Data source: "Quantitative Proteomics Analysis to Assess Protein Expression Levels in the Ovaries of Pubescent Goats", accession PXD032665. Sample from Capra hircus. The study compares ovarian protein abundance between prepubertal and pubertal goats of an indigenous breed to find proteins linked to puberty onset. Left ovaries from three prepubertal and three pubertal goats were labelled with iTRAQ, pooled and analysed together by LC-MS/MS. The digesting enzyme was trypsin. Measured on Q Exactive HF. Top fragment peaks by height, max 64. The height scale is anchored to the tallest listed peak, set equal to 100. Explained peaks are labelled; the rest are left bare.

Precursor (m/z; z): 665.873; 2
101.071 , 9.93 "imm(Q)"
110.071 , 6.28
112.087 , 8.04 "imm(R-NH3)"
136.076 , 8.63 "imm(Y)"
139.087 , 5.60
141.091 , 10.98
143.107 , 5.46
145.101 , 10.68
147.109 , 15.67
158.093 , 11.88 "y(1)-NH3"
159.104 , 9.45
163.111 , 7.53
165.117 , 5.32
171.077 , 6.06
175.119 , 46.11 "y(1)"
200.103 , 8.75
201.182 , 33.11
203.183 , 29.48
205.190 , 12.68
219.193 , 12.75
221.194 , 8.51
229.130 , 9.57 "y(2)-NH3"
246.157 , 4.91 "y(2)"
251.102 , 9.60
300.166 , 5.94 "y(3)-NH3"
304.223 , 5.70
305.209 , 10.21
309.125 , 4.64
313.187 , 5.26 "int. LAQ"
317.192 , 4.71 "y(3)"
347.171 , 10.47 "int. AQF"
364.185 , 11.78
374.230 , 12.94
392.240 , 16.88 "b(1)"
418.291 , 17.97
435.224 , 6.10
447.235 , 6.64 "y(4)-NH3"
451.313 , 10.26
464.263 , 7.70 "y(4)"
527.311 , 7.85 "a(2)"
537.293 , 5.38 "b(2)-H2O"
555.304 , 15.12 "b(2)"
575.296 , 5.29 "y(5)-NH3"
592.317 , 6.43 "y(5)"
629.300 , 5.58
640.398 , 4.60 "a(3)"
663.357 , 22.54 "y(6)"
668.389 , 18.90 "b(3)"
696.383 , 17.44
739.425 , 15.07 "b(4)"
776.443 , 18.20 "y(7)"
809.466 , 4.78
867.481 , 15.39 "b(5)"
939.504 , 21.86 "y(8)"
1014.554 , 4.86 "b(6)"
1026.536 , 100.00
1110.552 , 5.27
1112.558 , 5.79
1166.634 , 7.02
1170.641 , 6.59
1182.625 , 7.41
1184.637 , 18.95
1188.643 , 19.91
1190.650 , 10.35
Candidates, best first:
1. [+304.2054]-SYLAQFAAR	0.99
Mods: an iTRAQ 8-plex tag on the N-terminus
Formula: C54[13C]7H95N16[15N]O16
Monoisotopic mass: 1329.7348 Da
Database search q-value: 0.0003
Order taken from the database: none